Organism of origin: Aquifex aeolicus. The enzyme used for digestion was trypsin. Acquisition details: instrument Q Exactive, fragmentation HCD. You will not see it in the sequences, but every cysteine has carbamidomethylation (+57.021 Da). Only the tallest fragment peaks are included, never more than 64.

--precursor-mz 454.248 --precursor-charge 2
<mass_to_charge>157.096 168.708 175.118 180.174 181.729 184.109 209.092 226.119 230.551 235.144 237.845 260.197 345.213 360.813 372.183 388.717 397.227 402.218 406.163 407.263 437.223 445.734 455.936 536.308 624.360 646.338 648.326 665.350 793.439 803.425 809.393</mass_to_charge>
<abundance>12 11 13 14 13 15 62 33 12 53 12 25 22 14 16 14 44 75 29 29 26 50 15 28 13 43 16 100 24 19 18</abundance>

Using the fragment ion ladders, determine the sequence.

Neutral precursor mass: 906.481 Da, from m/z 454.248 at charge 2+.

Stepping through the y ions from the C-terminus, beginning from water plus a proton (19.018):
y2 260.197: +241.179 = a gap (could be K + L/I, in either order)
y3 407.263: +147.066 = F
y4 536.308: +129.045 = E
y5 665.350: +129.042 = E
y6 793.439: +128.089 = K
The whole peptide (MH+) lies 114.05 above the last y ion, matching N

What the steps support is NKEEF<gap 241.179>; they leave the rest open.

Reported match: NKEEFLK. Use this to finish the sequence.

241.179 Da is LK, whose residues add up to 241.179.
Total: 906.481 Da calculated, 906.481 Da from the precursor.

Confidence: 99%
Fragment annotation: 226.119: b2-NH3; 260.197: y2; 372.183: b3; 388.717: y6-NH3++; 397.227: y6++; 406.163: internal EEF; 407.263: y3; 445.734: precursor-NH3++; 536.308: y4; 648.326: y5-NH3; 665.350: y5; 793.439: y6